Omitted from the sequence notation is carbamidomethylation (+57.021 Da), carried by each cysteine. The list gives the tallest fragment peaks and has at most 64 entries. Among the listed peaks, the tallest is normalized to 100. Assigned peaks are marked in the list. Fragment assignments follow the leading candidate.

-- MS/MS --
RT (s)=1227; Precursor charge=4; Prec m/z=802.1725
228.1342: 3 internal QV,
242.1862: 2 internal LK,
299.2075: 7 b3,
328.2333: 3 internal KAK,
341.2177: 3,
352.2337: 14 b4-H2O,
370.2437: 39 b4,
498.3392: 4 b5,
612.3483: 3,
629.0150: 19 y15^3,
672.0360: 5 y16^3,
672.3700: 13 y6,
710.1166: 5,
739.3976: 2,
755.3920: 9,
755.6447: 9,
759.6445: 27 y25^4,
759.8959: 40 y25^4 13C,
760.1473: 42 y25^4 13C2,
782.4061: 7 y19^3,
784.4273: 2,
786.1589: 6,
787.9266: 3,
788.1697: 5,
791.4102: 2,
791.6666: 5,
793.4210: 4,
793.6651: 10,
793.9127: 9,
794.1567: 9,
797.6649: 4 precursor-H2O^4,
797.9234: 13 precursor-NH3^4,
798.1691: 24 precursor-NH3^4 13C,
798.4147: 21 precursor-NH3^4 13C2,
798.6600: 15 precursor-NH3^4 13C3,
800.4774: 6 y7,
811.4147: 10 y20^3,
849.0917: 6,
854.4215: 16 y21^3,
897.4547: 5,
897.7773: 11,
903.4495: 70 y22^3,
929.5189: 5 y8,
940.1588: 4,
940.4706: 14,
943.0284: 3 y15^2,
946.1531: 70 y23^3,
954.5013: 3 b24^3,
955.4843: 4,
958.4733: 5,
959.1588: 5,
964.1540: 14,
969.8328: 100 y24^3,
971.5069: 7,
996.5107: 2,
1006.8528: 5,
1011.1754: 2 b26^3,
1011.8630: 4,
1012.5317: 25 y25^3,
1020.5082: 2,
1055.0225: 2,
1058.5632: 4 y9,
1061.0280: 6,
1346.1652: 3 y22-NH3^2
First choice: GLKAKFESMAEEKRKREEEEKAQQVAR
P(correct): 99%
Modified residues: none; Formula: C135H229N43O45S; Calculated mass: 3204.6673 Da; Mass error: -2.0 ppm; Explained intensity: 77%; Protein match: Hematopoietic lineage cell-specific protein (HCLS1, P14317); Protein positions: 237-263; Taxon: Homo sapiens; Precursor neutral mass: 3204.661 Da; Order not shown by the fragments: G1-L2, M9-E11, K13-E18, A22-Q24, V25-A26

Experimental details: The biological material was derived from Homo sapiens. The protease used was trypsin. Fragmentation used: HCD.